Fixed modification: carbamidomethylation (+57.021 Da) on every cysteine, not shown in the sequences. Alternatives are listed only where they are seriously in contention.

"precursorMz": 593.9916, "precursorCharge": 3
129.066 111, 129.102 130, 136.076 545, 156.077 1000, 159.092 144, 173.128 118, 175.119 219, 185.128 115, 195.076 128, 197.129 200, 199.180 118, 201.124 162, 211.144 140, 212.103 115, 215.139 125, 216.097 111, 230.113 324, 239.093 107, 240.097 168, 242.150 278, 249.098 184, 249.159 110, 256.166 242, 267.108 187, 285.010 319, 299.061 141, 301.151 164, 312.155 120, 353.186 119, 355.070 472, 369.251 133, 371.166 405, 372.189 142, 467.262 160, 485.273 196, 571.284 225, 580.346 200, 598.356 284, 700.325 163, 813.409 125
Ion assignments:
  156.077 y1
  173.128 int. SI-28
  185.128 int. AL
  201.124 int. SI
  212.103 b2-18
  216.097 int. SQ
  230.113 b2
  242.150 int. LQ
  256.166 int. AAL
  267.108 y2-17
  301.151 b3
  369.251 int. AALL
  371.166 y3
  372.189 b4
  467.262 b5-18
  485.273 b5
  571.284 y5
  580.346 b6-18
  598.356 b6
  700.325 y6
  813.409 y7
Candidate sequences: {"TQAALLLQQLESISQH": "firm, 99%"}
Explained intensity: 57%; Bonds covered: 10 of 15; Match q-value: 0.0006; Precursor neutral mass: 1778.953 Da

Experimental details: Enzyme used for proteolysis: trypsin. For these measurements the instrument was Q Exactive and fragmentation was done by HCD.